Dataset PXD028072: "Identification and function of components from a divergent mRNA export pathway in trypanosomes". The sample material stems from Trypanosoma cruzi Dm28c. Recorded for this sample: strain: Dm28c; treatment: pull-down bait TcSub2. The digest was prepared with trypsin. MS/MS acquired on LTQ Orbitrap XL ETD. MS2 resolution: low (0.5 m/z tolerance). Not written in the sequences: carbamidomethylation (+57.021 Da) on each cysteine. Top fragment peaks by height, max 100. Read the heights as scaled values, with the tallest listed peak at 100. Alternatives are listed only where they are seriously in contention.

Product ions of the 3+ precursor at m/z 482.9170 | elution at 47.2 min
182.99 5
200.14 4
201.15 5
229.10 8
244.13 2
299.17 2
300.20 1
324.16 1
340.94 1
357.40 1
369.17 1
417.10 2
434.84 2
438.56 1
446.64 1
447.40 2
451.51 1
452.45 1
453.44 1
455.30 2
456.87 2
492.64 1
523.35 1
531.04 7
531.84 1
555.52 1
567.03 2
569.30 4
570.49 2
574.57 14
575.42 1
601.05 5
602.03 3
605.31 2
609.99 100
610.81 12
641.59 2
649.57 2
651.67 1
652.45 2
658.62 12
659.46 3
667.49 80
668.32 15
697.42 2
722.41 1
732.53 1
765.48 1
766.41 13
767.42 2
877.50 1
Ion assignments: {"y4+": 569.30, "y6++ +TY": 417.10, "y8++ +LN": 531.04, "y9++ +S": 574.57, "y10++ +A": 609.99, "y11++ +D": 667.49, "b2+ +ID": 229.10, "y10-H2O++": 601.05, "y11-H2O++": 658.62, "a2+": 201.15, "y4+ isotope": 570.49}
Peptide call: IDASLNTYVWHK
How sure: 99%
Elemental formula: C67H99N17O19
Mass error: -0.8 ppm
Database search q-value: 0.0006
Protein match: 60S ribosomal subunit protein L31 (TCDM_14322, V5C333)
Residues: 127-138
Organism: Trypanosoma cruzi
Precursor neutral mass: 1445.729 Da
Stretches of unproven order: L5-N6, T7-Y8, V9-K12